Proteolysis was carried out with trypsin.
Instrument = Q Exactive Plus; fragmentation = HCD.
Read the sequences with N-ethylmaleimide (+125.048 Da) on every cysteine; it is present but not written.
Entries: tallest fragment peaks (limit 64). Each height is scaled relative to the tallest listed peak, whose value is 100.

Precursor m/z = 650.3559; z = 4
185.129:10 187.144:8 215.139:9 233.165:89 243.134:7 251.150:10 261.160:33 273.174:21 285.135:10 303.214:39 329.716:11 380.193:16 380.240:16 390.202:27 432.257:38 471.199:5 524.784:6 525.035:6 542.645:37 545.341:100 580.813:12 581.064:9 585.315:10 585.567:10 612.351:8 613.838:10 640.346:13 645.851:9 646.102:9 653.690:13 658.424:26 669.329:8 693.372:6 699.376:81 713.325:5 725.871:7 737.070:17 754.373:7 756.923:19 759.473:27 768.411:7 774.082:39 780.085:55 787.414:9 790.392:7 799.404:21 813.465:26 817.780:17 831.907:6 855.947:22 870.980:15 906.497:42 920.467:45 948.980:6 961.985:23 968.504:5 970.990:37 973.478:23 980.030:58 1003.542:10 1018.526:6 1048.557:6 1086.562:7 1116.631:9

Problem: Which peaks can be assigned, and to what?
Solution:
y(2)	303.214
y(3)	432.257
y(4)	545.341
y(4)²⁺	273.174
y(5)	658.424
y(5)²⁺	329.716
y(6)	759.473
y(6)²⁺	380.240
y(12)²⁺	756.923
y(13)²⁺	813.465
y(13)³⁺	542.645
y(14)²⁺	870.980
y(15)²⁺	906.497
y(16)²⁺	980.030
y(16)³⁺	653.690
y(17)²⁺	1048.557
y(17)³⁺	699.376
y(18)³⁺	737.070
y(19)³⁺	780.085
y(19)⁴⁺	585.315
y(20)³⁺	817.780
b(2)	261.160
b(3)	390.202
b(5)	640.346
b(6)	787.414
b(8)	973.478
b(9)	1086.562
b(13)²⁺	799.404
b(14)²⁺	855.947
b(15)²⁺	920.467
b(16)²⁺	970.990
b(12)-H2O²⁺	725.871
b(13)-H2O²⁺	790.392
b(16)-H2O²⁺	961.985
b(17)-H2O²⁺	1018.526
a(2)	233.165
a(5)	612.351
precursor-H2O⁴⁺	645.851
precursor-NH3⁴⁺	646.102
int TI-CO	187.144
int TI	215.139
int IE	243.134
int LH	251.150
int HF	285.135
int ELH	380.193
int HFAD	471.199
int PREELE	754.373
y(19)⁴⁺ iso1	585.567

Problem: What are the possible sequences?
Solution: FIELHFADIPREELETILEKR 0.99